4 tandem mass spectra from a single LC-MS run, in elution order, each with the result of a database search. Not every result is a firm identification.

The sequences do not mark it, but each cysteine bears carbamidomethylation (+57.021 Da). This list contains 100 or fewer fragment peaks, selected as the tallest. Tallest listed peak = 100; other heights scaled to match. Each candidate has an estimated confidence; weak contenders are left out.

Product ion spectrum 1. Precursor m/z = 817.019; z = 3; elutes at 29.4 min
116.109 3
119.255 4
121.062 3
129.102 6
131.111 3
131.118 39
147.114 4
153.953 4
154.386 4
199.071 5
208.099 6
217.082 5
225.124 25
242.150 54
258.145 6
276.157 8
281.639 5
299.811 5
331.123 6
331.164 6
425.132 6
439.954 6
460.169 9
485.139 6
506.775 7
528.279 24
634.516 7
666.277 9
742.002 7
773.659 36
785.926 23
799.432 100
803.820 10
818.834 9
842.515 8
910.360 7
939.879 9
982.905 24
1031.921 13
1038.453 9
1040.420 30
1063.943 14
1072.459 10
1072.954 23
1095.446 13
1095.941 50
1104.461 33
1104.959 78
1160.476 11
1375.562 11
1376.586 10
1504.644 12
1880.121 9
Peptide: LQQDSEIMESSYKEDQM(+15.99)DEK
Certainty: high, 90%
PTMs: oxidation on M17 | Monoisotopic mass: 2448.0309 Da | Bond coverage: 9 of 19 | From protein: GPI-anchor transamidase (PIGK, Q92643)
Fragment matches: 129.102 -> y1-H2O | 147.114 -> y1 | 225.124 -> b2-NH3 | 242.150 -> b2 | 258.145 -> y2-H2O | 276.157 -> y2 | 460.169 -> int(QDSE) | 666.277 -> y5 | 910.360 -> y7 | 982.905 -> y16(2+) | 1031.921 -> y17-NH3(2+) | 1038.453 -> y8 | 1040.420 -> y17(2+) | 1072.459 -> y18-CH4SO(2+) | 1072.954 -> y18-CH4SO(2+) isotope | 1095.446 -> y18-H2O(2+) | 1095.941 -> y18-NH3(2+) | 1104.461 -> y18(2+) | 1104.959 -> y18(2+) isotope | 1375.562 -> y11

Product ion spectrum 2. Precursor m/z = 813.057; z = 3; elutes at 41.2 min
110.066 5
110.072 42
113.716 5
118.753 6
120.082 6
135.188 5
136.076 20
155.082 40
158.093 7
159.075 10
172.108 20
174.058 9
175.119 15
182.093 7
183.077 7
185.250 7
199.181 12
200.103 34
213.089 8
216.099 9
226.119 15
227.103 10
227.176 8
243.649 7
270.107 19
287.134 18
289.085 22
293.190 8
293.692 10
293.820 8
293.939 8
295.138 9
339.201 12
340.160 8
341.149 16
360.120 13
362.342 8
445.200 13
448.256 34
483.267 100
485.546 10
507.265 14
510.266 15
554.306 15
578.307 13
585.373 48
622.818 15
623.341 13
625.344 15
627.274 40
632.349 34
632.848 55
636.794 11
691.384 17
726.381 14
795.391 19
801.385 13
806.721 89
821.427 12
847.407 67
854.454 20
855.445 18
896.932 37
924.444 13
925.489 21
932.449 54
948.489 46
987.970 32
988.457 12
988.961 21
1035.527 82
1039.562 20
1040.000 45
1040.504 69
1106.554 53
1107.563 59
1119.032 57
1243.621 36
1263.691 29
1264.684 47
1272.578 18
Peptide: QASASQAVGETYHASGAELAGFQR isolated at M+1
Certainty: high, 90%
PTMs: none | Monoisotopic mass: 2435.1466 Da | Bond coverage: 15 of 23 | From protein: Sterol regulatory element-binding protein 2 (SREBF2, Q12772)
Fragment matches: 110.072 -> immonium H | 120.082 -> immonium F | 136.076 -> immonium Y | 158.093 -> y1-NH3 | 159.075 -> int(AS) | 172.108 -> a2 | 175.119 -> y1 | 182.093 -> b2-H2O | 183.077 -> b2-NH3 | 200.103 -> b2 | 216.099 -> int(SQ) | 270.107 -> b3-NH3 | 287.134 -> b3 | 340.160 -> b4-H2O | 341.149 -> b4-NH3 | 445.200 -> b5 | 507.265 -> y4 | 578.307 -> y5 | 627.274 -> b7-NH3 | 691.384 -> y6 | 806.721 -> prec-H2O(3+) | 847.407 -> y16(2+) | 896.932 -> y17(2+) | 932.449 -> y18(2+) | 948.489 -> y9 | 987.970 -> y19-NH3(2+) | 1035.527 -> y10 | 1040.000 -> y20(2+) | 1040.504 -> y20(2+) isotope | 1106.554 -> y11 | 1107.563 -> y11 isotope | 1119.032 -> y22(2+) | 1243.621 -> y12

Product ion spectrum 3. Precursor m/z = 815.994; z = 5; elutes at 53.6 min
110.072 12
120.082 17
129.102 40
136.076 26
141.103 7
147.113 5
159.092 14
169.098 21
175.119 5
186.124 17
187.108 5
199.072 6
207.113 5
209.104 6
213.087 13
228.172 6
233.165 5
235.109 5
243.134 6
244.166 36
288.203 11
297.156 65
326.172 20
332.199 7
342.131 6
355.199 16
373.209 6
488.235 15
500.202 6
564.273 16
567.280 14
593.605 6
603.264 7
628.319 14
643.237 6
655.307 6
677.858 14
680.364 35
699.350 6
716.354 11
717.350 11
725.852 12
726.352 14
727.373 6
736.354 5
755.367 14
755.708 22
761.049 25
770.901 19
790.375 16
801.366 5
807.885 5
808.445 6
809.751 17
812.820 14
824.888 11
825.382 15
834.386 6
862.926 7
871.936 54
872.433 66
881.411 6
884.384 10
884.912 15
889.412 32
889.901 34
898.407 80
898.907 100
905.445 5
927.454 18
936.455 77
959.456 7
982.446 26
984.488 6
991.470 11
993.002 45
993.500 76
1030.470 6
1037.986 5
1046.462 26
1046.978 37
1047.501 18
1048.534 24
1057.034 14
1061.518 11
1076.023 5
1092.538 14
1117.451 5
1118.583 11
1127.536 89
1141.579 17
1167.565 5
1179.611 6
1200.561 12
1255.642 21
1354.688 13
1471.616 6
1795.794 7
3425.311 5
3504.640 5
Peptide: IPDPSAVKPEDWDESEPAQIEDSSVVKPAGWLDDEPK
Certainty: very high, 99%
PTMs: none | Monoisotopic mass: 4074.9222 Da | Bond coverage: 24 of 36 | From protein: Calmegin (CLGN, O14967)
Fragment matches: 129.102 -> y1-H2O | 141.103 -> int(PA-CO) | 147.113 -> y1 | 159.092 -> immonium W | 169.098 -> int(PA) | 187.108 -> y3(2+) | 213.087 -> int(PD) | 228.172 -> int(VK) | 243.134 -> int(IE) | 244.166 -> y2 | 297.156 -> int(PAQ) | 326.172 -> b3 | 342.131 -> int(PED) | 355.199 -> y3-H2O | 373.209 -> y3 | 488.235 -> y4 | 564.273 -> y10(2+) | 567.280 -> int(PDPSAV) | 603.264 -> y5 | 628.319 -> y11(2+) | 643.237 -> int(PEDWD) | 677.858 -> y12(2+) | 680.364 -> b7 | 716.354 -> y6 | 725.852 -> b13(2+) | 726.352 -> b13(2+) isotope | 727.373 -> y13(2+) | 761.049 -> y21(3+) | 770.901 -> y14(2+) | 790.375 -> b14(2+) | 808.445 -> b8 | 824.888 -> b15-H2O(2+) | 825.382 -> b15-NH3(2+) | 862.926 -> y16-H2O(2+) | 871.936 -> y16(2+) | 872.433 -> y16(2+) isotope | 889.412 -> b16-H2O(2+) | 889.901 -> b16-NH3(2+) | 898.407 -> b16(2+) | 898.907 -> b16(2+) isotope | 927.454 -> y17-H2O(2+) | 936.455 -> y17(2+) | 959.456 -> y8 | 982.446 -> b18(2+) | 984.488 -> y18-NH3(2+) | 993.002 -> y18(2+) | 993.500 -> y18(2+) isotope | 1030.470 -> y9 | 1037.986 -> b19-NH3(2+) | 1046.462 -> b19(2+) | 1057.034 -> y19(2+) | 1092.538 -> y20(2+) | 1127.536 -> y10 | 1167.565 -> b21(2+) | 1255.642 -> y11 | 1354.688 -> y12 | 1795.794 -> b16

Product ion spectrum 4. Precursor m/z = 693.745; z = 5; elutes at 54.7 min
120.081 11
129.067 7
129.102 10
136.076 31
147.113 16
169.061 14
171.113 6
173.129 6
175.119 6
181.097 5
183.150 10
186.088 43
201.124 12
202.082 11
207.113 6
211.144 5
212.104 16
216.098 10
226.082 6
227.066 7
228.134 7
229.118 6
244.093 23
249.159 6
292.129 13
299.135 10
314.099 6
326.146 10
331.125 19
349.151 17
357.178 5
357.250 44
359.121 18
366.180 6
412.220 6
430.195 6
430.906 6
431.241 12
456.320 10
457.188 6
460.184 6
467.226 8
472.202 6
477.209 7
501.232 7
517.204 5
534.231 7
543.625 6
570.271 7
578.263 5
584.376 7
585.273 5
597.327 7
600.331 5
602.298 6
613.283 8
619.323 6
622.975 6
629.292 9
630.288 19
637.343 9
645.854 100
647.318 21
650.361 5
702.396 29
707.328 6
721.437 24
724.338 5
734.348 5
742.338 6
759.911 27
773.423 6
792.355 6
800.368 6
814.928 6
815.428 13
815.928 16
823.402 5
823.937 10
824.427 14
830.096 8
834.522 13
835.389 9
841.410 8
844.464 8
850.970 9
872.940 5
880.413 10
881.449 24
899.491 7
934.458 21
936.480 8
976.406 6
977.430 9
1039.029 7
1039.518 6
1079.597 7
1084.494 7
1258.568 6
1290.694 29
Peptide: GQYQGLSQDPNSLSN(+0.98)LDQDLPNNMIHQVPIK
Certainty: low, 60%
Other possibilities: GQYQGLSQDPNSLSNLDQDLPNNMIHQVPIK isolated at M+1, very low, 20%; GQYQGLSQDPN(+0.98)SLSNLDQDLPNNMIHQVPIK, very low, 10%
From protein: UDP-glucose:glycoprotein glucosyltransferase 1 (UGGT1, Q9NYU2)
Fragment matches (top candidate): 129.102 -> y1-H2O | 136.076 -> immonium Y | 147.113 -> y1 | 169.061 -> b2-NH3 | 171.113 -> int(GL) | 173.129 -> int(LS-CO) | 183.150 -> int(LP-CO) | 186.088 -> b2 | 201.124 -> int(LS) | 202.082 -> int(NS) | 211.144 -> int(LP) | 212.104 -> int(PN) | 216.098 -> int(SQ) | 228.134 -> int(QV) | 229.118 -> int(N(+0.98)L) | 244.093 -> int(QD) | 292.129 -> int(QY) | 299.135 -> int(PNS) | 326.146 -> int(PNN) | 331.125 -> int(SQD) | 349.151 -> b3 | 357.178 -> int(LDQ) | 357.250 -> y3 | 359.121 -> int(DQD) | 412.220 -> int(PNSL) | 430.906 -> y11(3+) | 456.320 -> y4 | 457.188 -> int(PNNM) | 460.184 -> b4-NH3 | 472.202 -> int(N(+0.98)LDQ) | 477.209 -> b4 | 517.204 -> b5-NH3 | 534.231 -> b5 | 570.271 -> int(PNNMI) | 584.376 -> y5 | 597.327 -> y10(2+) | 619.323 -> a6 | 630.288 -> b6-NH3 | 637.343 -> y11-NH3(2+) | 645.854 -> y11(2+) | 647.318 -> b6 | 702.396 -> y12(2+) | 707.328 -> int(PNNMIH) | 721.437 -> y6 | 734.348 -> b7 | 759.911 -> y13(2+) | 814.928 -> y14-H2O(2+) | 815.428 -> y14-NH3(2+) | 815.928 -> y14-NH3(2+) isotope | 823.937 -> y14(2+) | 830.096 -> y22(3+) | 834.522 -> y7 | 872.940 -> y15-NH3(2+) | 881.449 -> y15(2+) | 977.430 -> b9 | 1039.029 -> y18(2+) | 1039.518 -> y28(3+) | 1079.597 -> y9 | 1290.694 -> y11

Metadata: The sample was taken from Homo sapiens. Peptides were produced with trypsin as the protease. Which fragmentation method? HCD.